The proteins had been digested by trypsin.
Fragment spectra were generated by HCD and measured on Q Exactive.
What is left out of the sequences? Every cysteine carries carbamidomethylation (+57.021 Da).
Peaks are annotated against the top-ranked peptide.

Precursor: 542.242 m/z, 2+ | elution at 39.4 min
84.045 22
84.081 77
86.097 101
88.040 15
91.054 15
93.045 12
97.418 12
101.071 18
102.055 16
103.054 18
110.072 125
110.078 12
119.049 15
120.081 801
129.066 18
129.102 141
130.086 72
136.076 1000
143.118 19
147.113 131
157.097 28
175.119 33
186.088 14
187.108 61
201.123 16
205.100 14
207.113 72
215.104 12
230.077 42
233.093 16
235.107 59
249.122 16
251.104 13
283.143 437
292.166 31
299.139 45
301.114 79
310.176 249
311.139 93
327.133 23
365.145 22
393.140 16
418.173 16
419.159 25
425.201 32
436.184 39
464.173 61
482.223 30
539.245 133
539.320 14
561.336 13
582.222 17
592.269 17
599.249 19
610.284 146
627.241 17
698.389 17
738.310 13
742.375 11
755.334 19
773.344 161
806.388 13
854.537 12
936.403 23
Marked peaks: 84.081 = Imm-K-NH3 | 88.040 = Imm-D | 101.071 = AG-CO internal | 120.081 = Imm-F | 129.066 = AG internal | 129.102 = y(1)-H2O | 130.086 = y(1)-NH3 | 136.076 = Imm-Y | 147.113 = y(1) | 186.088 = AGG internal | 207.113 = YA-CO internal | 230.077 = GGD internal | 235.107 = YA internal | 283.143 = a(2) | 292.166 = y(2)-H2O | 299.139 = YY-CO internal | 301.114 = AGGD internal | 310.176 = y(2) | 311.139 = b(2) | 327.133 = YY internal | 393.140 = GGDY internal | 425.201 = y(3) | 482.223 = y(4) | 539.245 = y(5) | 592.269 = y(6)-H2O | 610.284 = y(6) | 755.334 = y(7)-H2O | 773.344 = y(7) | 936.403 = y(8)
Candidate: FYYAGGDYK, probability 99%
Modified residues: none | Molecular formula: C53H66N10O15 | Measured neutral mass: 1082.469 Da